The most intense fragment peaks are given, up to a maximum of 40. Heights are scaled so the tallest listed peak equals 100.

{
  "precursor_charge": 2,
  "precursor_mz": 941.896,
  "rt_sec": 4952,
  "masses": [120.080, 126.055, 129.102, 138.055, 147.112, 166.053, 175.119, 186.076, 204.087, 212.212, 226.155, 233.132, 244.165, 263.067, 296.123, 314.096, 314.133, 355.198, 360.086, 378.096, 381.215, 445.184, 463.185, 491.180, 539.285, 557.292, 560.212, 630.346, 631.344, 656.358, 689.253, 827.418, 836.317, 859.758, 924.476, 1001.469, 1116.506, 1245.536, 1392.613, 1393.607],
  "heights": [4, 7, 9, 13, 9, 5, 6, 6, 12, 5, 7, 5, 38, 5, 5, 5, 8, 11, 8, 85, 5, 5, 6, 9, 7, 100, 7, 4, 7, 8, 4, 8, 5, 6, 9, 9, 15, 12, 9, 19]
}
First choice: DDM[Oxidation]IFEDC[Propionamide]GNVPSEPK
Confidence: 90%
PTMs: oxidation on M3 and propionamide on C8; Bonds covered: 10 of 15; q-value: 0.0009; Source protein: Sodium/potassium-transporting ATPase subunit beta-1 (Atp1b1, P14094); Species: Mus musculus; Residues the ladder does not order: D1-M3, G9-N10, P12-E14
Peak identities:
120.080: immonium F
129.102: y1-H2O
147.112: y1
226.155: y2-H2O
244.165: y2
263.067: internal-DM[Oxidation]
296.123: internal-PSE-H2O
314.096: b3-CH4SO
314.133: internal-PSE
355.198: y3-H2O
360.086: b3-H2O
378.096: b3
445.184: internal-C[Propionamide]GNV
463.185: a4
491.180: b4
539.285: y5-H2O
557.292: y5
656.358: y6
827.418: y8
1001.469: y9
1116.506: y10
1245.536: y11
1392.613: y12

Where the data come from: Sample organism: Mus musculus. Recorded for this sample: genotype: wild type; material: intestine; extract: integral membrane fraction (carbonate-extracted); time: adult. The peptides result from digestion with trypsin.